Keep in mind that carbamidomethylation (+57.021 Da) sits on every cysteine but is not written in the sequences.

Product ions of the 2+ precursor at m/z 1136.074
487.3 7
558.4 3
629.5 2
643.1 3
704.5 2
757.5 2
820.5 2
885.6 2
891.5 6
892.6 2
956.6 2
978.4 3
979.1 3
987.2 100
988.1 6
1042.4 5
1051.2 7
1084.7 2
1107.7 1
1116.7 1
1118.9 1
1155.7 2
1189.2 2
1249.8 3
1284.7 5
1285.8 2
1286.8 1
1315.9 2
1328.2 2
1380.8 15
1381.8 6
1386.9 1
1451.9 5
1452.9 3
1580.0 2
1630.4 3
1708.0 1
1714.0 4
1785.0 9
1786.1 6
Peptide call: AVQPPAQQAPQAQAQQAAPASGR, probability 99%
Formula: C95H155N33O32 | Residues whose order the peaks leave open: A1-V2, P4-A6, P10-Q11, P19-R23
Annotation: y(5) at 487.3, y(6) at 558.4, y(7) at 629.5, y(8) at 757.5, y(9) at 885.6, y(10) at 956.6, y(11) at 1084.7, y(12) at 1155.7, y(14) at 1380.8, y(15) at 1451.9, y(16) at 1580.0, y(17) at 1708.0, y(20)²⁺ at 987.2, y(21)²⁺ at 1051.2, b(8) at 820.5, b(9) at 891.5, b(11) at 1116.7, b(13) at 1315.9, b(14) at 1386.9, b(17) at 1714.0, b(18) at 1785.0, b(9)+i at 892.6, y(14)+i at 1381.8, y(15)+i at 1452.9, b(18)+i at 1786.1

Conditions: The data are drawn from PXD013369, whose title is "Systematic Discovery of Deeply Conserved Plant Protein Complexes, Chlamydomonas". Taxonomy: Chlamydomonas reinhardtii. Experimental condition: run type: fraction series; strain: UTEX 2337 (cell wall-less); material: whole cells; extract: nuclear extract (CelLytic PN kit); method: size exclusion fractionation (BioSep-SEC-s4000), Orbitrap Fusion; fraction: 34. Proteins were proteolysed with trypsin. The fragment scans are low resolution (about ±0.5 m/z).